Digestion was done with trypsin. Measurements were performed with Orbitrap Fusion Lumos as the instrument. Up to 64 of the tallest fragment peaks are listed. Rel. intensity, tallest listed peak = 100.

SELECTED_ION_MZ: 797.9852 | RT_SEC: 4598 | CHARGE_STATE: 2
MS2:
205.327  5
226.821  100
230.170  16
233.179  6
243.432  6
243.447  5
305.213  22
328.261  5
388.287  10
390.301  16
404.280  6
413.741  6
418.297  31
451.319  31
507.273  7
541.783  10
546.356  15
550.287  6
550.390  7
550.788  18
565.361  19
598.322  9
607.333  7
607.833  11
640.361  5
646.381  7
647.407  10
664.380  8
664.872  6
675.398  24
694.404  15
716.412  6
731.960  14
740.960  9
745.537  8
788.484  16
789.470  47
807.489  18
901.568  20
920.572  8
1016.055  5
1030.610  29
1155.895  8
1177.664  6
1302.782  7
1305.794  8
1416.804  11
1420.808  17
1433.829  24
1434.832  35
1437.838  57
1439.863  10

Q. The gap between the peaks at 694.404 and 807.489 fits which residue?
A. Difference 113.085, in line with leucine or isoleucine (L/I) (residue mass 113.084).

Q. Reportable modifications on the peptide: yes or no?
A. Yes. Modification list: a TMTpro tag on the N-terminus and a TMTpro tag on K7.

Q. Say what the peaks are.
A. 565.361 y2 +K[+304.2071]N, 694.404 y3 +E, 807.489 y4 +L, 920.572 y5 +L, 1177.664 y7 +QE, 418.297 b1 +[+304.2071]-I, 546.356 b2 +Q, 675.398 b3 +E, 788.484 b4 +L, 901.568 b5 +L, 1030.610 b6 +E, 731.960 b7++ +K[+304.2071], 390.301 a1, 647.407 a3, 789.470 precursor-NH3++, 305.213 cleaved tag

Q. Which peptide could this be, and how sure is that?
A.
* [+304.2071]-IQELLEK[+304.2071]N, 0.99